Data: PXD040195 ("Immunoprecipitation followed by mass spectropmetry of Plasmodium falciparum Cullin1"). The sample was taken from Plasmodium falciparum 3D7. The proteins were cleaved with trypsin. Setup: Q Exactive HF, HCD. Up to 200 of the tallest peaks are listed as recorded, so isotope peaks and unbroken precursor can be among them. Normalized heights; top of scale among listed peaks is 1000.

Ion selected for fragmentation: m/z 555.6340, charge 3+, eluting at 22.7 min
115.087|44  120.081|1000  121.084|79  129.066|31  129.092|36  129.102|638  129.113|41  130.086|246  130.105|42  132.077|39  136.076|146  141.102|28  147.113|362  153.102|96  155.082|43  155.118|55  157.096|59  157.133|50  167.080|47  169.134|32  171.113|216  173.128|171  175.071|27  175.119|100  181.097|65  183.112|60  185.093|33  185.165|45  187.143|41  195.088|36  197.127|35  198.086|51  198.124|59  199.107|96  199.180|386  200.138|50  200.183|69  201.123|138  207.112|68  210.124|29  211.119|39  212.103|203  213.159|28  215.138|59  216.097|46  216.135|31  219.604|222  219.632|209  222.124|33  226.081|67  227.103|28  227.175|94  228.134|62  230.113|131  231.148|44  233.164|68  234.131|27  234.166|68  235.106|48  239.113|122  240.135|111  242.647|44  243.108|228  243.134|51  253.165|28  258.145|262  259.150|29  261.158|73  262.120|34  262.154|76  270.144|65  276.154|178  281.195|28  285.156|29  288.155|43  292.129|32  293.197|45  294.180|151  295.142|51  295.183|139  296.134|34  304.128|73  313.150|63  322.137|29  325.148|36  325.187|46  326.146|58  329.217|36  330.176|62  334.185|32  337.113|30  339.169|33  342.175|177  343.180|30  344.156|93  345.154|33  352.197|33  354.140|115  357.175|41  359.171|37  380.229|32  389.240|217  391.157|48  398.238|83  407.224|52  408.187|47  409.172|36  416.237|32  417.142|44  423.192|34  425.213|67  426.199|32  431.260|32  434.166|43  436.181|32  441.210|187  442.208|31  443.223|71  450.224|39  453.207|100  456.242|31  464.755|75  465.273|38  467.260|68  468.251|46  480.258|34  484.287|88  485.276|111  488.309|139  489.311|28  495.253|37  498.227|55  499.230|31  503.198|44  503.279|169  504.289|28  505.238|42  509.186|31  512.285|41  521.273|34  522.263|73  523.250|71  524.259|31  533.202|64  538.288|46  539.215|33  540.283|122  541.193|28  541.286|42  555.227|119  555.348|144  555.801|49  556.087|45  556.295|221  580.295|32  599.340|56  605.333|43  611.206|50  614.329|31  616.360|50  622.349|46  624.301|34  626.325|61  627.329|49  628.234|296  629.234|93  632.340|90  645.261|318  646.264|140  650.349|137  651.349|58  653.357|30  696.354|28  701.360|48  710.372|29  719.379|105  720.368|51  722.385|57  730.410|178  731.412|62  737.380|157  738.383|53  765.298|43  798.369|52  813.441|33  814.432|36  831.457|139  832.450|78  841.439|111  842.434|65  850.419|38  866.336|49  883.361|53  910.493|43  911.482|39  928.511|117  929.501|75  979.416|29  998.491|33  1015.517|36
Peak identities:
| m/z | ion |
|---|---|
| 147.113 | y1 +K |
| 276.154 | y2 +E |
| 389.240 | y3 +I |
| 488.309 | y4 +V |
| 616.360 | y5 +Q |
| 730.410 | y6 +N |
| 831.457 | y7 +T |
| 416.237 | y7++ |
| 928.511 | y8 +P |
| 464.755 | y8++ |
| 216.135 | b2 +KS |
| 329.217 | b3 +L |
| 503.279 | b5 +SS |
| 650.349 | b6 +F |
| 737.380 | b7 +S |
| 468.251 | b9++ +PT |
| 129.102 | y1-H2O |
| 130.086 | y1-NH3 |
| 258.145 | y2-H2O |
| 599.340 | y5-NH3 |
| 813.441 | y7-H2O |
| 814.432 | y7-NH3 |
| 407.224 | y7-H2O++ |
| 910.493 | y8-H2O |
| 911.482 | y8-NH3 |
| 456.242 | y8-NH3++ |
| 198.124 | b2-H2O |
| 199.107 | b2-NH3 |
| 398.238 | b4-H2O |
| 485.276 | b5-H2O |
| 632.340 | b6-H2O |
| 719.379 | b7-H2O |
| 720.368 | b7-NH3 |
| 580.295 | b11-H2O++ |
| 270.144 | int SLS-H2O |
| 288.155 | int SLS |
| 295.142 | int PTN-H2O |
| 304.128 | int SSF-H2O |
| 313.150 | int PTN |
| 322.137 | int SSF |
| 326.146 | int TNQ-H2O |
| 342.175 | int NQV |
| 344.156 | int TNQ |
| 409.172 | int SSFS |
| 441.210 | int PTNQ |
| 443.223 | int TNQV |
| 653.357 | int PTNQVI |
| 120.081 | immonium F |
| 121.084 | immonium F isotope |
| 130.105 | y1-H2O isotope |
| 259.150 | y2-H2O isotope |
| 343.180 | int NQV isotope |
| 489.311 | y4 isotope |
| 651.349 | b6 isotope |
| 731.412 | y6 isotope |
| 738.383 | b7 isotope |
Putative IDs:
  KSLSSFSPTNQVIEK, 0.99
Molecular formula: C73H121N19O25; Monoisotopic mass: 1663.8781 Da; Error: +1.2 ppm; Cleavages seen: 12 of 14; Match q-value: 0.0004; Protein match: Cullin-1, putative (PF3D7_0811000, Q8IAU5); Residues: 791-805; Protein's organism: Plasmodium falciparum; Neutral mass: 1663.880 Da